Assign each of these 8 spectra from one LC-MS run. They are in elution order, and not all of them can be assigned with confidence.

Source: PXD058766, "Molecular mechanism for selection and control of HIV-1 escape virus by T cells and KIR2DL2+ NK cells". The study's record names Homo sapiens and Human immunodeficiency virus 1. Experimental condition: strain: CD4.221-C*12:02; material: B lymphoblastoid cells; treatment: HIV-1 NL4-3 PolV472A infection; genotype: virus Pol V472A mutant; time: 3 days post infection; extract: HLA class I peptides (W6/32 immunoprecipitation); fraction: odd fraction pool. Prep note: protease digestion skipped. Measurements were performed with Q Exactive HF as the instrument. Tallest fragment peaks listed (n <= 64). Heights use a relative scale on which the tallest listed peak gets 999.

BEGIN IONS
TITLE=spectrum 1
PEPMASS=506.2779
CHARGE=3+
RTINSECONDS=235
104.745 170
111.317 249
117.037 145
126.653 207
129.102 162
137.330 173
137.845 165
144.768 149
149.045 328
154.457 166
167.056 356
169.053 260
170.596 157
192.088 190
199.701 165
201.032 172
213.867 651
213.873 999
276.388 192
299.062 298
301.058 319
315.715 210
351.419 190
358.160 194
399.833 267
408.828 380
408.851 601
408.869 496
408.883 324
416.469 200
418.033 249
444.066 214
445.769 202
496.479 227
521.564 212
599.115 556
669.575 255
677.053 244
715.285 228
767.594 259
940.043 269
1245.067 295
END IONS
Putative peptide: none found
Measured neutral mass: 1515.812 Da

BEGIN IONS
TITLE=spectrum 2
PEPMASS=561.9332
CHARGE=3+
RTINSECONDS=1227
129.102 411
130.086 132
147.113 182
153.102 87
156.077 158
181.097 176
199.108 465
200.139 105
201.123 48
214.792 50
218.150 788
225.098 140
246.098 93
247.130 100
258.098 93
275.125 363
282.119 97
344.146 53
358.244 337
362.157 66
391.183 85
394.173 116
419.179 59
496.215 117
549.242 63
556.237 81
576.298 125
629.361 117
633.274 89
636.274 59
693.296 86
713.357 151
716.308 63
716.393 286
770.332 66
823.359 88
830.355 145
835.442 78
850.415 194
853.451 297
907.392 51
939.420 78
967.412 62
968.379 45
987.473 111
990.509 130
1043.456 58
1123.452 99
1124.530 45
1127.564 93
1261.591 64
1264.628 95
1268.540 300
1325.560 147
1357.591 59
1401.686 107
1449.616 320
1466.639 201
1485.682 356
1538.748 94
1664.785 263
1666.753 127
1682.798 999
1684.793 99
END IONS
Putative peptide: not identified
Measured neutral mass: 1682.778 Da

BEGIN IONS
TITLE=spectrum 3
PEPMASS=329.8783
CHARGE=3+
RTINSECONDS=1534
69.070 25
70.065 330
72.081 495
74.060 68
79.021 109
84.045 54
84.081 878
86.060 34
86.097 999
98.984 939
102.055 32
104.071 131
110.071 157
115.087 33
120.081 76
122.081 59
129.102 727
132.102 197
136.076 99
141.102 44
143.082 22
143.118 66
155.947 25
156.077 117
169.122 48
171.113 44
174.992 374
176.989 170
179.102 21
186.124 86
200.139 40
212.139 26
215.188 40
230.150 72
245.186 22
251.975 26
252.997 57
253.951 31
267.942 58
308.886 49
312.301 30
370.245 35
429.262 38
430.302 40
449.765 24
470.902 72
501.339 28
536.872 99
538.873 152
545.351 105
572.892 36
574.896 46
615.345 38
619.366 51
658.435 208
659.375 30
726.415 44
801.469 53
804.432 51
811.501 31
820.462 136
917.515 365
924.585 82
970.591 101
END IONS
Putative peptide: KTKEAGKIL [90%]
Bonds covered: 6 of 8 | Measured neutral mass: 986.613 Da
What each peak is: Imm-T (74.060), Imm-E-H2O (84.045), Imm-K-NH3 (84.081), Imm-L/I (86.097), Imm-E (102.055), y1 (132.102), b3-NH3^2+ (171.113), b2-H2O (212.139), b2 (230.150), y2 (245.186), y4 (430.302), y5 (501.339), b6 (615.345), b7-NH3 (726.415)

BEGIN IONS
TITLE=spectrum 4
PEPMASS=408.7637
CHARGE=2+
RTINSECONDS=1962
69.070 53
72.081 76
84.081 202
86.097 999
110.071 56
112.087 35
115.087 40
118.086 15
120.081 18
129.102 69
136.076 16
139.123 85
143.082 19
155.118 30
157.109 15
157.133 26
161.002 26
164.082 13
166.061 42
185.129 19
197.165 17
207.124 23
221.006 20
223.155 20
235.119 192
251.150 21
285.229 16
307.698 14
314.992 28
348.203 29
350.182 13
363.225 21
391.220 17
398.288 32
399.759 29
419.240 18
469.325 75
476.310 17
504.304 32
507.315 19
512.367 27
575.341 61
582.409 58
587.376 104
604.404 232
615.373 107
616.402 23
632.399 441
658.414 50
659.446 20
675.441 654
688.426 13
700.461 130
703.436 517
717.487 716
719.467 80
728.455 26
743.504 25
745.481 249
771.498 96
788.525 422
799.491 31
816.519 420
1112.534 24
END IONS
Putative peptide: unassigned
Measured neutral mass: 815.513 Da

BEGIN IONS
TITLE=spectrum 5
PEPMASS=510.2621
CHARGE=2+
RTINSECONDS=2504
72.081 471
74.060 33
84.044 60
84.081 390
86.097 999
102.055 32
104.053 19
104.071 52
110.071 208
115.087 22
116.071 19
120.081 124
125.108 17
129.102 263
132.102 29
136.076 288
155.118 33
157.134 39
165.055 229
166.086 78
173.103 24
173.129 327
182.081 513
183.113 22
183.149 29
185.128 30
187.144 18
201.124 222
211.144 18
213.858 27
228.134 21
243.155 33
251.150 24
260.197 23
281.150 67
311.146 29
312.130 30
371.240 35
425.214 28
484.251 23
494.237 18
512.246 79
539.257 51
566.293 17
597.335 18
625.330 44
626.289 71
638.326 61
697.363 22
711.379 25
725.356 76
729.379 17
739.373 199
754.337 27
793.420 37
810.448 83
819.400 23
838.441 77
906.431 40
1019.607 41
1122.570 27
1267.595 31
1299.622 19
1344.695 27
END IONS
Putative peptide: LSSSHLNVY [95%]
Bonds covered: 6 of 8 | Measured neutral mass: 1018.510 Da
What each peak is: Imm-V (72.081), Imm-L/I (86.097), Imm-H (110.071), Imm-Y (136.076), a2 (173.129), y1 (182.081), b2-H2O (183.113), b2 (201.124), internal-LN (228.134), internal-HL (251.150), y2 (281.150), internal-SSH (312.130), internal-SSHL (425.214), a5 (484.251), b5-H2O (494.237), b5 (512.246), a6 (597.335), b6 (625.330), a7 (711.379), b7 (739.373), a8 (810.448), y7 (819.400), b8 (838.441), y8 (906.431)

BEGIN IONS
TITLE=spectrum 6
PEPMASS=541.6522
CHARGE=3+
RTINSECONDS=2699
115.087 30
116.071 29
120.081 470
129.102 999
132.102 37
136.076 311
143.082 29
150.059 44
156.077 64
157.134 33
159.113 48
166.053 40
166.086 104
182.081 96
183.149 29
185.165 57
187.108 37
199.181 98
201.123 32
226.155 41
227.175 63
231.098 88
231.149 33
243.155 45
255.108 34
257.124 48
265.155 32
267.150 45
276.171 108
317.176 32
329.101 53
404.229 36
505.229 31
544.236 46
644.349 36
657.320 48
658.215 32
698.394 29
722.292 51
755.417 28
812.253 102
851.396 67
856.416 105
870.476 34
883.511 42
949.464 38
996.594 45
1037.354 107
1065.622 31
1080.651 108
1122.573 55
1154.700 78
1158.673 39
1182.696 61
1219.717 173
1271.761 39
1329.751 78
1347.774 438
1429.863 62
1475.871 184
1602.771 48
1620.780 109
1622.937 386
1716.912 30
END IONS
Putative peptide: FKQGVRSVAGKLSVF [90%]
Bonds covered: 7 of 14 | Measured neutral mass: 1621.935 Da
What each peak is: Imm-F (120.081), y1 (166.086), y2 (265.155), b2 (276.171), b3 (404.229), b11 (1158.673), y12 (1219.717), b12 (1271.761), y13 (1347.774), y14 (1475.871), precursor (1622.937)

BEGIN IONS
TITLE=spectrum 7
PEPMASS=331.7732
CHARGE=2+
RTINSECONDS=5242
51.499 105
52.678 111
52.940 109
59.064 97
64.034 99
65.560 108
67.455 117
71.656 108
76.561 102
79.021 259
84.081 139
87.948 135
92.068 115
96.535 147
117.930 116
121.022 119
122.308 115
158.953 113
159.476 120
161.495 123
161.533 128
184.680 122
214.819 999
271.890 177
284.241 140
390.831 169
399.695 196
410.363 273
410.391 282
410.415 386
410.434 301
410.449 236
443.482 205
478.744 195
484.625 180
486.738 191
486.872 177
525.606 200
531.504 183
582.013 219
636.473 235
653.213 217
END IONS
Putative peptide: unknown
Measured neutral mass: 661.532 Da

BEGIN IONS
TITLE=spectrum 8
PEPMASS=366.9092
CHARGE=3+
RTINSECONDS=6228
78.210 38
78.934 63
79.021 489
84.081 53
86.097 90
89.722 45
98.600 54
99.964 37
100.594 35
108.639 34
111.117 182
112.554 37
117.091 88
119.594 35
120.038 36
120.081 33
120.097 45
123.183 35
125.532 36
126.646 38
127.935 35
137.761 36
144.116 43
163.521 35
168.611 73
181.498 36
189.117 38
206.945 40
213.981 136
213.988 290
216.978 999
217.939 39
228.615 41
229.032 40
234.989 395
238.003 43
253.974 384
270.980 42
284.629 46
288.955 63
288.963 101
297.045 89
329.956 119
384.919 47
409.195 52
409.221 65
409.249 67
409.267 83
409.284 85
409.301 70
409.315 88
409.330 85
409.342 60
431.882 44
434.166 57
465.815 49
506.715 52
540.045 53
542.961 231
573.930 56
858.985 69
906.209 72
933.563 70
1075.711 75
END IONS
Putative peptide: no confident match
Measured neutral mass: 1097.706 Da